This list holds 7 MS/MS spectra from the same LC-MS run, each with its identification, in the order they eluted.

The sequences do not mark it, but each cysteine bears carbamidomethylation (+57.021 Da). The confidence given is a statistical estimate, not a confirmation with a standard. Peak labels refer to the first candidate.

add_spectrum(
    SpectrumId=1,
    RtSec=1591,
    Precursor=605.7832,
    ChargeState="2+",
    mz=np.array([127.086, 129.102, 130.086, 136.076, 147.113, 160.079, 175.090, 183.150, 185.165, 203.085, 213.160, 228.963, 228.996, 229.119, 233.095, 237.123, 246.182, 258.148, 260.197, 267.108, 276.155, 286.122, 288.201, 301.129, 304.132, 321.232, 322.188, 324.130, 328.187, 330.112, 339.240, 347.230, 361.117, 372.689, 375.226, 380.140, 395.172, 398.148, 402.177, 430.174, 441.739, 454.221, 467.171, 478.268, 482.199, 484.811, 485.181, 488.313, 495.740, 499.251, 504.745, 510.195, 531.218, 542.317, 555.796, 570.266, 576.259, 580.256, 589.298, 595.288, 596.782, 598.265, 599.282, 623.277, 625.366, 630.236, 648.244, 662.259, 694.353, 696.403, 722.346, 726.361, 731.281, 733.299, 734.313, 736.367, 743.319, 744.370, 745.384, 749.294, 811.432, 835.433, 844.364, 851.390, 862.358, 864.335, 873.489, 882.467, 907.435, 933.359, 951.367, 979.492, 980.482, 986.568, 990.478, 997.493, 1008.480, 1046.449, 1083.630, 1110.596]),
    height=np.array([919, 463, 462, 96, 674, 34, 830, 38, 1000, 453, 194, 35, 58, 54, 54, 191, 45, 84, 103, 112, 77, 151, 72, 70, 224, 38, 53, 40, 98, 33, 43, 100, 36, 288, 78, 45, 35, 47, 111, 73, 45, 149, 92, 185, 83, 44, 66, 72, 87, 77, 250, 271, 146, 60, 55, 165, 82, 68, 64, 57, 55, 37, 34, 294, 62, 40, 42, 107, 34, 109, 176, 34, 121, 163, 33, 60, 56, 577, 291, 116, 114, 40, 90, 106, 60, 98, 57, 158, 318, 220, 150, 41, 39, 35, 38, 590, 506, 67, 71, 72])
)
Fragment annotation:
| m/z | ion |
|---|---|
| 147.113 | y1+ |
| 260.197 | y2+ |
| 347.230 | y3+ |
| 478.268 | y4+ |
| 744.370 | y6+ |
| 372.689 | y6++ |
| 907.435 | y7+ |
| 454.221 | y7++ |
| 1008.480 | y8+ |
| 504.745 | y8++ |
| 570.266 | y9++ |
| 203.085 | b2+ |
| 304.132 | b3+ |
| 733.299 | b6+ |
| 864.335 | b7+ |
| 951.367 | b8+ |
| 129.102 | y1-H2O+ |
| 130.086 | y1-NH3+ |
| 589.298 | y5-H2O+ |
| 726.361 | y6-H2O+ |
| 990.478 | y8-H2O+ |
| 495.740 | y8-H2O++ |
| 286.122 | b3-H2O+ |
| 933.359 | b8-H2O+ |
| 1046.449 | b9-H2O+ |
| 175.090 | a2+ |
| 596.782 | p-H2O++ |
| 233.095 | internal MT |
| 267.108 | internal HE |
| 301.129 | internal YH |
| 380.140 | internal HEM-H2O |
| 398.148 | internal HEM |
| 402.177 | internal TYH |
| 430.174 | internal YHE |
| 485.181 | internal HEMS |
| 531.218 | internal TYHE |
| 136.076 | Y immonium |
What it could be:
1. AMTYHEMSIK: secure
Molecular formula: C52H83N13O16S2
Calculated monoisotopic mass: 1209.5522 Da
Matched intensity: 51%
Stretches of unproven order: H5-E6

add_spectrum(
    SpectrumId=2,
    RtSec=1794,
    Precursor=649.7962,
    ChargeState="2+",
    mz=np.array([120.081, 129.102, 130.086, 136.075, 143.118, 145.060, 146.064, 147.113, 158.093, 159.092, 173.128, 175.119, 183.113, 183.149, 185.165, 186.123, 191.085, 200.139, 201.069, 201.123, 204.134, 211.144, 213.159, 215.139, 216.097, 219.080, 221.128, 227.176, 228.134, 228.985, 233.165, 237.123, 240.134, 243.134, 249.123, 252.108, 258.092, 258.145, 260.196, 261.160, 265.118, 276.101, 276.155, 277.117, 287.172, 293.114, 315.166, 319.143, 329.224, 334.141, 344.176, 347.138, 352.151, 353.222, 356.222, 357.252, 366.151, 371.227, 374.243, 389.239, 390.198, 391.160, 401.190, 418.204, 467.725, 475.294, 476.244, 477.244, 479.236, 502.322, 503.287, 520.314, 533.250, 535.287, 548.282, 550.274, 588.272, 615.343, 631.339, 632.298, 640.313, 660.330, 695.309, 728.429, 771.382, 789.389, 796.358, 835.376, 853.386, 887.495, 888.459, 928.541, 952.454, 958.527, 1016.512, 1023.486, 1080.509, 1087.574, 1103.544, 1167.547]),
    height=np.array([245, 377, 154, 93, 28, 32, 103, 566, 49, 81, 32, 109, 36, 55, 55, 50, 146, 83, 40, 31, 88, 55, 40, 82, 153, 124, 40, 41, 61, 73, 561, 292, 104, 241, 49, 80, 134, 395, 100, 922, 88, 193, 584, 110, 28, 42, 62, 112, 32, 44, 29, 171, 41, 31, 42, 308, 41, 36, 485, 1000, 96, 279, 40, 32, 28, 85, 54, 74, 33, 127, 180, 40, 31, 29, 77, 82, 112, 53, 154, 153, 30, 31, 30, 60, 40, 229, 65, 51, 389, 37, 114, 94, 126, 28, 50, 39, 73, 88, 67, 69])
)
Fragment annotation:
| m/z | ion |
|---|---|
| 147.113 | y1+ |
| 204.134 | y2+ |
| 477.244 | y4+ |
| 548.282 | y5+ |
| 695.309 | y6+ |
| 796.358 | y7+ |
| 853.386 | y8+ |
| 952.454 | y9+ |
| 1023.486 | y10+ |
| 1080.509 | y11+ |
| 1167.547 | y12+ |
| 219.080 | b2+ |
| 276.101 | b3+ |
| 347.138 | b4+ |
| 129.102 | y1-H2O+ |
| 130.086 | y1-NH3+ |
| 186.123 | y2-H2O+ |
| 789.389 | y8-CH4SO+ |
| 835.376 | y8-H2O+ |
| 888.459 | y9-CH4SO+ |
| 467.725 | y9-H2O++ |
| 1016.512 | y11-CH4SO+ |
| 1103.544 | y12-CH4SO+ |
| 201.069 | b2-H2O+ |
| 258.092 | b3-H2O+ |
| 191.085 | a2+ |
| 319.143 | a4+ |
| 216.097 | internal SGA |
| 228.134 | internal GAV |
| 240.134 | internal VGT-H2O |
| 258.145 | internal VGT |
| 315.166 | internal SGAV |
| 159.092 | W immonium |
What it could be:
1. MSGAVGTM[+15.9949]ASWGK: secure
Molecular formula: C54H87N15O18S2
Calculated monoisotopic mass: 1297.5795 Da
Matched intensity: 35%
Stretches of unproven order: S10-W11
Probably mixed in: VIEAVKDQLER (2+), giving y1+ 175.119, b2+ 213.159, y5+ 660.330, y7+ 887.495, y8+ 958.527, y9+ 1087.574

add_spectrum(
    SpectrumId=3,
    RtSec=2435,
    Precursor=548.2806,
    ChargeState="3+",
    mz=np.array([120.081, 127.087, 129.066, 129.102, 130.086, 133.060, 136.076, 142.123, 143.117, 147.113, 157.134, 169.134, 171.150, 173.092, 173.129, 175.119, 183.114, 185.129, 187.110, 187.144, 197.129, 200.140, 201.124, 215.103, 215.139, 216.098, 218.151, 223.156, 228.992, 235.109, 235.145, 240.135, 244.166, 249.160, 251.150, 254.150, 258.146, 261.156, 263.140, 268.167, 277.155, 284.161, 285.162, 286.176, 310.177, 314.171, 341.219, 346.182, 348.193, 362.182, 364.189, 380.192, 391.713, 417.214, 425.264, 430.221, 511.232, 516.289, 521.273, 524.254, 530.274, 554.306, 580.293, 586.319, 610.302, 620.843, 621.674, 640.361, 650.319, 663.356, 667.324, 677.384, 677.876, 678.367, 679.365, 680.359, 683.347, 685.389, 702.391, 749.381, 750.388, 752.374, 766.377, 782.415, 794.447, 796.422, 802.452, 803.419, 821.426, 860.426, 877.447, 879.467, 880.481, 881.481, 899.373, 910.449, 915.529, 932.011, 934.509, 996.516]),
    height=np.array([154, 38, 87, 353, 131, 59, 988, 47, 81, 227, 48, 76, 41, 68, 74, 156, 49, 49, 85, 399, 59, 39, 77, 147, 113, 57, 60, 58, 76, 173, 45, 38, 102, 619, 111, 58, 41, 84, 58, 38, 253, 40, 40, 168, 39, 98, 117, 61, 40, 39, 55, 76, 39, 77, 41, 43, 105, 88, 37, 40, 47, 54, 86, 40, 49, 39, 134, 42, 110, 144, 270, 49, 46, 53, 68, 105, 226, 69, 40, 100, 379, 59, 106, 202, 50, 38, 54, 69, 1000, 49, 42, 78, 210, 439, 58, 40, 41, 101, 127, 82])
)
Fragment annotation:
| m/z | ion |
|---|---|
| 147.113 | y1+ |
| 261.156 | y2+ |
| 521.273 | y4+ |
| 650.319 | y5+ |
| 749.381 | y6+ |
| 877.447 | y7+ |
| 251.150 | b2+ |
| 380.192 | b3+ |
| 511.232 | b4+ |
| 610.302 | b5+ |
| 667.324 | b6+ |
| 129.102 | y1-H2O+ |
| 130.086 | y1-NH3+ |
| 586.319 | y5-CH4SO+ |
| 685.389 | y6-CH4SO+ |
| 860.426 | y7-NH3+ |
| 430.221 | y7-H2O++ |
| 362.182 | b3-H2O+ |
| 223.156 | a2+ |
What it could be:
1. HLEMVGVQVEM[+15.9949]INK: probable
Molecular formula: C70H119N19O22S2
Calculated monoisotopic mass: 1641.8218 Da
Matched intensity: 17%
Stretches of unproven order: H1-L2, M11-I12

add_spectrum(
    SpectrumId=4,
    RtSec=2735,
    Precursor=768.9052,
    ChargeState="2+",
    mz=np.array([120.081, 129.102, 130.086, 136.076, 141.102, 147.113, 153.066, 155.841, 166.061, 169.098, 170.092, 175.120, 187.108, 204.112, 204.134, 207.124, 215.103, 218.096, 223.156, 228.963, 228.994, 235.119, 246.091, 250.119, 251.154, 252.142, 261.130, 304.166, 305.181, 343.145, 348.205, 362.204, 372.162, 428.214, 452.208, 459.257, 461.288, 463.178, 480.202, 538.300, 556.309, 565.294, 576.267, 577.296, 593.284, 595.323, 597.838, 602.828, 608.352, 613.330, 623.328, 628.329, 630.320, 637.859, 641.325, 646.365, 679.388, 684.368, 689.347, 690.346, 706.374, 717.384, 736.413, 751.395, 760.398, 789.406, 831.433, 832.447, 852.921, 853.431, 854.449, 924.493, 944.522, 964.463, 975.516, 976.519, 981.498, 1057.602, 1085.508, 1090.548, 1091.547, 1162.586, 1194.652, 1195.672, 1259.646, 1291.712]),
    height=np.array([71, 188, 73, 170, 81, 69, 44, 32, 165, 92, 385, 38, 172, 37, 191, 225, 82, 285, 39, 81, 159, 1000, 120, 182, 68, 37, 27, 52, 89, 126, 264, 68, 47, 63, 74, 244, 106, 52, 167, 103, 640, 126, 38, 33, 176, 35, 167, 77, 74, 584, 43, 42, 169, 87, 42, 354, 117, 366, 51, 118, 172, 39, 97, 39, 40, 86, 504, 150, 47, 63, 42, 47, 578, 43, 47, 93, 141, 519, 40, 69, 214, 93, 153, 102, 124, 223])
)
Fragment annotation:
| m/z | ion |
|---|---|
| 147.113 | y1+ |
| 204.134 | y2+ |
| 305.181 | y3+ |
| 362.204 | y4+ |
| 459.257 | y5+ |
| 556.309 | y6+ |
| 613.330 | y7+ |
| 684.368 | y8+ |
| 831.433 | y9+ |
| 944.522 | y10+ |
| 1057.602 | y11+ |
| 1194.652 | y12+ |
| 597.838 | y12++ |
| 1291.712 | y13+ |
| 646.365 | y13++ |
| 246.091 | b2+ |
| 343.145 | b3+ |
| 480.202 | b4+ |
| 593.284 | b5+ |
| 706.374 | b6+ |
| 853.431 | b7+ |
| 981.498 | b9+ |
| 129.102 | y1-H2O+ |
| 130.086 | y1-NH3+ |
| 187.108 | y2-NH3+ |
| 538.300 | y6-H2O+ |
| 595.323 | y7-H2O+ |
| 463.178 | b4-NH3+ |
| 576.267 | b5-NH3+ |
| 689.347 | b6-NH3+ |
| 964.463 | b9-NH3+ |
| 218.096 | a2+ |
| 452.208 | a4+ |
| 565.294 | a5+ |
| 760.398 | p-NH3++ |
| 207.124 | internal PH-CO |
| 235.119 | internal PH |
| 348.205 | internal PHL |
| 461.288 | internal PHLL |
| 608.352 | internal PHLLF |
| 679.388 | internal PHLLFA |
| 120.081 | F immonium |
What it could be:
1. NMPHLLFAGPPGTGK: secure
Molecular formula: C70H109N19O18S
Calculated monoisotopic mass: 1535.7919 Da
Matched intensity: 70%
Stretches of unproven order: N1-M2

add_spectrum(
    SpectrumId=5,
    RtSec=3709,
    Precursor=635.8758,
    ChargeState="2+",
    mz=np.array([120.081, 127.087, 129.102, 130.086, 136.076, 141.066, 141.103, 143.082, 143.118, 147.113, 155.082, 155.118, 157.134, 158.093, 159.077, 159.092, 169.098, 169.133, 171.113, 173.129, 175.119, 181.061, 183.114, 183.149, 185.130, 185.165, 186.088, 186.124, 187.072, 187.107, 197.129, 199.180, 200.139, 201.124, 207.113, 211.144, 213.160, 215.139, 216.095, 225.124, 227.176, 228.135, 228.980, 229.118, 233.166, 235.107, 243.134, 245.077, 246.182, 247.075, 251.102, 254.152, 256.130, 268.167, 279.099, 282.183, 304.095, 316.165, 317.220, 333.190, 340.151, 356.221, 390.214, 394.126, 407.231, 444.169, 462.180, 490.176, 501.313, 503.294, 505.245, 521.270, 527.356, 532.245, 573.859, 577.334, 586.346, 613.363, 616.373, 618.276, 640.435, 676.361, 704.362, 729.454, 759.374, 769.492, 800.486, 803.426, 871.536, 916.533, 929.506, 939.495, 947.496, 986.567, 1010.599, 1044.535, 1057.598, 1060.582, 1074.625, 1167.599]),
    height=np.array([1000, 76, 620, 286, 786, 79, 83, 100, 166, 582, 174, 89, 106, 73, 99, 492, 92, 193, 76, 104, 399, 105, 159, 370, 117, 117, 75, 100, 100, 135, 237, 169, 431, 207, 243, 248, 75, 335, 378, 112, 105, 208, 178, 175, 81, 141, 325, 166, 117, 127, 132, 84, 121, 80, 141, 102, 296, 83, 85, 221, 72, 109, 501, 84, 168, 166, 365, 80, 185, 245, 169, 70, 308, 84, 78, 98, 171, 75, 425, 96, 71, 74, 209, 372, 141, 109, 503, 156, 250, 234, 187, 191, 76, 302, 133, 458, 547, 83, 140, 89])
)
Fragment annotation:
| m/z | ion |
|---|---|
| 147.113 | y1+ |
| 246.182 | y2+ |
| 317.220 | y3+ |
| 527.356 | y5+ |
| 640.435 | y6+ |
| 769.492 | y7+ |
| 916.533 | y8+ |
| 1074.625 | y10+ |
| 586.346 | y11++ |
| 197.129 | b2+ |
| 254.152 | b3+ |
| 129.102 | y1-H2O+ |
| 130.086 | y1-NH3+ |
| 1057.598 | y10-NH3+ |
| 577.334 | y11-H2O++ |
| 169.133 | a2+ |
| 256.130 | internal PGT |
| 282.183 | internal PLA |
| 532.245 | internal PGTFE |
| 120.081 | F immonium |
What it could be:
1. VPGTFEIPLAVK: secure
Molecular formula: C61H99N13O16
Calculated monoisotopic mass: 1269.7333 Da
Matched intensity: 26%
Stretches of unproven order: P8-L9

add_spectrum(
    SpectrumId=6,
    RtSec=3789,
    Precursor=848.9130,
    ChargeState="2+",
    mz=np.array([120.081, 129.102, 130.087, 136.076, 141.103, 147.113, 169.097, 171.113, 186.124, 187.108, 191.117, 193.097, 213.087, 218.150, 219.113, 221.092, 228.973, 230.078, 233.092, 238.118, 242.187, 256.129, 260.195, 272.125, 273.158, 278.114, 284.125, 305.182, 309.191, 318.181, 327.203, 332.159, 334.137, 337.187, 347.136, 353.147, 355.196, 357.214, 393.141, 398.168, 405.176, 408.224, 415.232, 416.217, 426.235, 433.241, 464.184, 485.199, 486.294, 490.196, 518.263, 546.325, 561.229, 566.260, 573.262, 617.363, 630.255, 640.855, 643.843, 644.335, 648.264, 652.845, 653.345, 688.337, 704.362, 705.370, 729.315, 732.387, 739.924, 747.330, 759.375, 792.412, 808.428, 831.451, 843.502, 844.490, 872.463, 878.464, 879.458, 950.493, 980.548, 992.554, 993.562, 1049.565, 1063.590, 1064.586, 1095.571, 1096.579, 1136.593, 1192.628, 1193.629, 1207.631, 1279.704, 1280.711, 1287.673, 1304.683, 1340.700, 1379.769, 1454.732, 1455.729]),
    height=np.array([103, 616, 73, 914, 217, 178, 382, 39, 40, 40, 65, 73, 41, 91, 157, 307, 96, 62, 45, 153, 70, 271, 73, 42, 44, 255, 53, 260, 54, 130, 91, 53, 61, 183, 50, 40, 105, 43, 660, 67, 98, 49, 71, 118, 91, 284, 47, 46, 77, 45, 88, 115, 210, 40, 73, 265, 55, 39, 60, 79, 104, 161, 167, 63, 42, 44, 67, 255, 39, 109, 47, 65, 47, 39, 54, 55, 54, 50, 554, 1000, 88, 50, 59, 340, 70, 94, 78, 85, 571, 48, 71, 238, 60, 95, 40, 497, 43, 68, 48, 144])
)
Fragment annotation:
| m/z | ion |
|---|---|
| 147.113 | y1+ |
| 218.150 | y2+ |
| 305.182 | y3+ |
| 433.241 | y4+ |
| 546.325 | y5+ |
| 617.363 | y6+ |
| 732.387 | y7+ |
| 879.458 | y8+ |
| 950.493 | y9+ |
| 1049.565 | y10+ |
| 1136.593 | y11+ |
| 1207.631 | y12+ |
| 1304.683 | y13+ |
| 652.845 | y13++ |
| 221.092 | b2+ |
| 278.114 | b3+ |
| 393.141 | b4+ |
| 490.196 | b5+ |
| 561.229 | b6+ |
| 648.264 | b7+ |
| 747.330 | b8+ |
| 129.102 | y1-H2O+ |
| 130.087 | y1-NH3+ |
| 415.232 | y4-H2O+ |
| 416.217 | y4-NH3+ |
| 643.843 | y13-H2O++ |
| 644.335 | y13-NH3++ |
| 630.255 | b7-H2O+ |
| 729.315 | b8-H2O+ |
| 193.097 | a2+ |
| 141.103 | internal PA-CO |
| 169.097 | internal PA |
| 171.113 | internal VA |
| 187.108 | internal SV |
| 191.117 | internal AF-CO |
| 213.087 | internal DP |
| 219.113 | internal AF |
| 230.078 | internal GGD |
| 238.118 | internal PAS-H2O |
| 256.129 | internal PAS |
| 284.125 | internal DPA |
| 318.181 | internal VAF |
| 334.137 | internal AFD |
| 355.196 | internal PASV |
| 405.176 | internal AFDA |
| 426.235 | internal PASVA |
| 120.081 | F immonium |
| 136.076 | Y immonium |
| 653.345 | y13++ iso1 |
What it could be:
1. YGGDPASVAFDAIQSAK: secure
Molecular formula: C75H113N19O26
Calculated monoisotopic mass: 1695.8104 Da
Matched intensity: 77%
Stretches of unproven order: Y1-G2

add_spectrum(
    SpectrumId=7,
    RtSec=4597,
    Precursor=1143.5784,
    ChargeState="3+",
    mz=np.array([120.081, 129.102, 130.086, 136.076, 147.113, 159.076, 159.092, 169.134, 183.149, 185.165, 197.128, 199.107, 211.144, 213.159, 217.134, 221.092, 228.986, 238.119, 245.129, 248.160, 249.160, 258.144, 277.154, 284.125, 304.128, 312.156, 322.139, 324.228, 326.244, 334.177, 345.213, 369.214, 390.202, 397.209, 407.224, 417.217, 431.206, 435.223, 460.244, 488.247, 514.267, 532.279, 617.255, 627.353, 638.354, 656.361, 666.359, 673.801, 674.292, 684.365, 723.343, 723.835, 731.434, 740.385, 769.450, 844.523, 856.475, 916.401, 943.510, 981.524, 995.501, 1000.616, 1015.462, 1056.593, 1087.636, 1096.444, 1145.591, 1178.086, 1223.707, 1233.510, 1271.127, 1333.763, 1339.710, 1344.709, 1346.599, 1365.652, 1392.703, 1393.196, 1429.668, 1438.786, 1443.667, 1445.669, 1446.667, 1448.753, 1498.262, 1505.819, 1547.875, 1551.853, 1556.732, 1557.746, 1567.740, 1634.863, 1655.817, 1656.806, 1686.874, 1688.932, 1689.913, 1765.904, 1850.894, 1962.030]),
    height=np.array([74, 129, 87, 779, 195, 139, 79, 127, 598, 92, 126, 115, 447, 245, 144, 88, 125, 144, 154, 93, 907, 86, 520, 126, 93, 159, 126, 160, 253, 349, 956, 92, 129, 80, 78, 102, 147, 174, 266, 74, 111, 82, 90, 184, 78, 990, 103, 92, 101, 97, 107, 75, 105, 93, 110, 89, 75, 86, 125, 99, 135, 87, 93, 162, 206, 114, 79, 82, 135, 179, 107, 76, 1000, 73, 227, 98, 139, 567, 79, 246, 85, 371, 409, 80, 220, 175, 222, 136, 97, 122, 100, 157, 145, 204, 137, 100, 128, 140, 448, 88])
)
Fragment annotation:
| m/z | ion |
|---|---|
| 147.113 | y1+ |
| 248.160 | y2+ |
| 345.213 | y3+ |
| 460.244 | y4+ |
| 656.361 | y6+ |
| 769.450 | y7+ |
| 856.475 | y8+ |
| 943.510 | y9+ |
| 1056.593 | y10+ |
| 1339.710 | y13+ |
| 1438.786 | y14+ |
| 1551.853 | y15+ |
| 1688.932 | y16+ |
| 1392.703 | y24++ |
| 277.154 | b2+ |
| 334.177 | b3+ |
| 435.223 | b4+ |
| 532.279 | b5+ |
| 129.102 | y1-H2O+ |
| 130.086 | y1-NH3+ |
| 638.354 | y6-H2O+ |
| 417.217 | b4-H2O+ |
| 514.267 | b5-H2O+ |
| 627.353 | b6-H2O+ |
| 249.160 | a2+ |
| 159.076 | internal GT |
| 169.134 | internal VP-CO |
| 183.149 | internal PL-CO |
| 185.165 | internal LV-CO |
| 197.128 | internal VP |
| 199.107 | internal TP |
| 211.144 | internal PL |
| 213.159 | internal LV |
| 217.134 | internal PF-CO |
| 221.092 | internal YG |
| 245.129 | internal PF |
| 284.125 | internal PAD |
| 304.128 | internal YGT-H2O |
| 312.156 | internal PVD |
| 322.139 | internal YGT |
| 369.214 | internal GTPL |
| 397.209 | internal PADI |
| 431.206 | internal PFW |
| 120.081 | F immonium |
| 136.076 | Y immonium |
| 159.092 | W immonium |
What it could be:
1. LYGTPLPFWYCDNLHLVPADISSLPVDPTK: secure
Molecular formula: C161H238N36O45S
Calculated monoisotopic mass: 3427.7163 Da
Matched intensity: 59%
Stretches of unproven order: L1-Y2, P7-L14, P18-D20, P25-V26

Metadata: The sample: organism: Metallosphaera javensis; material: whole cells; treatment: none (host monoculture). Digested with trypsin. Measured on Orbitrap Exploris 480 (HCD).